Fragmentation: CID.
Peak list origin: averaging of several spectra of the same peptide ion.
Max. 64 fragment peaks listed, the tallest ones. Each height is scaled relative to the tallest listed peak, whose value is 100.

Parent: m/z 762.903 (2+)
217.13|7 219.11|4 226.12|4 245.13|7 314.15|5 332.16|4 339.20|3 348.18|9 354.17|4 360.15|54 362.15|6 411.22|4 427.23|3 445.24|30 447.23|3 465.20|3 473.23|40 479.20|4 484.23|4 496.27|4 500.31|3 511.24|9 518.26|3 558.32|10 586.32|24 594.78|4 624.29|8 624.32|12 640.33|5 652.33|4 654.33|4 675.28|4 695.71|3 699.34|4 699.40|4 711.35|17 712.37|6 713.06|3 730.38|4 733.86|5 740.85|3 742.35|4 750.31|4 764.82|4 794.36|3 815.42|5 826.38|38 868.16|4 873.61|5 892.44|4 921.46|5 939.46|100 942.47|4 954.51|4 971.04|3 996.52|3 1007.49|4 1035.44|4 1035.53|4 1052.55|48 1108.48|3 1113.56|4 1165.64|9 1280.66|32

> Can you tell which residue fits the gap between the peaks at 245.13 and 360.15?
A gap of 115.02 fits aspartate (D), residue mass 115.03.

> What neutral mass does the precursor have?
Neutral mass = 2 × (m/z − 1.00728) = 1523.791 Da.

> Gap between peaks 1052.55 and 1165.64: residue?
Peak-to-peak difference 113.09; matches leucine or isoleucine (L/I), residue mass 113.08.

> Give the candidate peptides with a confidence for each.
LMDIIIN(deam)SLYSNK
P(correct): 99%

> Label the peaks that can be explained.
217.13 = a2 | 245.13 = b2 | 332.16 = a3 | 348.18 = y3 | 360.15 = b3 | 445.24 = a4 | 473.23 = b4 | 511.24 = y4 | 518.26 = y9-NH3^2+ | 558.32 = a5 | 586.32 = b5 | 624.32 = y5 | 699.40 = b6 | 711.35 = y6 | 712.37 = y6 M+1 | 826.38 = y7 | 921.46 = y8-H2O | 939.46 = y8 | 996.52 = b9-H2O | 1035.53 = y9-NH3 | 1052.55 = y9 | 1165.64 = y10 | 1280.66 = y11